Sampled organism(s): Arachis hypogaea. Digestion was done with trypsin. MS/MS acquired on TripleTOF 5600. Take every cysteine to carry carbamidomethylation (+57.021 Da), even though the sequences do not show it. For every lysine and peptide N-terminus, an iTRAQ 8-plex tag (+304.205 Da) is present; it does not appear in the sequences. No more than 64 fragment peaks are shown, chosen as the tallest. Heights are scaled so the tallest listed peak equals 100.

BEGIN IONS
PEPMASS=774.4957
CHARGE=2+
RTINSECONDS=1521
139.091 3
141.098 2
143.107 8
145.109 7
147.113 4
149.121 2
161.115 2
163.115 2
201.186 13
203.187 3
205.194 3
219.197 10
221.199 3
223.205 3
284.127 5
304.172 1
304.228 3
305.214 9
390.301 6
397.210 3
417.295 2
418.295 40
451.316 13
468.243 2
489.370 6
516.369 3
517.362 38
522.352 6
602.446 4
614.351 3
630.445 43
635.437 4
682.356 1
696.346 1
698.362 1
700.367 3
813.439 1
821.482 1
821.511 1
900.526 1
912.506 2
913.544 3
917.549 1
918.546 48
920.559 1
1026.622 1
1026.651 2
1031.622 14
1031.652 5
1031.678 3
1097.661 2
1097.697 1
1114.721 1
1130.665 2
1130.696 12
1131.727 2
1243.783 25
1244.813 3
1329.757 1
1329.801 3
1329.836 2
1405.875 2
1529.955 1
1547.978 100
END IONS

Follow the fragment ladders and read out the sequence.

Precursor (2+) at m/z 774.4957: neutral mass 1546.977 Da.

y series, C-terminal residue first, counted from water plus a proton (19.018):
y1 451.316: +432.298 = K(+304.21)
y2 522.352: +71.036 = A
y3 635.437: +113.085 = L/I
y(n) 821.511: +186.074 = a gap that fits W, or A + D, or E + G (order open)
y(n) 918.546: +97.035 = P
y(n) 1130.696: +212.150 = a gap that fits L/I + V (order open)
The whole peptide (MH+) lies 417.29 above the last y ion, matching L/I with the terminal +304.21

With a proton (1.007) as the starting point, the b ladder from the N-terminus reads:
b1 418.295: +417.288 = L/I with the terminal +304.21
b2 517.362: +99.067 = V
b3 630.445: +113.083 = L/I
b(n) 1026.651: +396.206 = a stretch that the mass alone does not identify
b(n) 1097.697: +71.046 = A
Difference between MH+ less water and the last b ion: 432.28 = K(+304.21)

Sequence with mass gaps: LVLP<186.074>LAK. Each L may be isoleucine.

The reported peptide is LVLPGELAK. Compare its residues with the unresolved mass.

186.074 Da is GE, whose residues add up to 186.064.
Whole peptide: calculated 1546.991 Da, measured 1546.977.

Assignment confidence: 0.99
Marked peaks:
a1: 390.301
int LPGE: 397.210
b1: 418.295
y1: 451.316
int PGELA: 468.243
a2: 489.370
b2: 517.362
y2: 522.352
a3: 602.446
b3: 630.445
y3: 635.437
y5: 821.511
y6: 918.546
b7: 1026.651
y7: 1031.652
b8: 1097.697
y8: 1130.696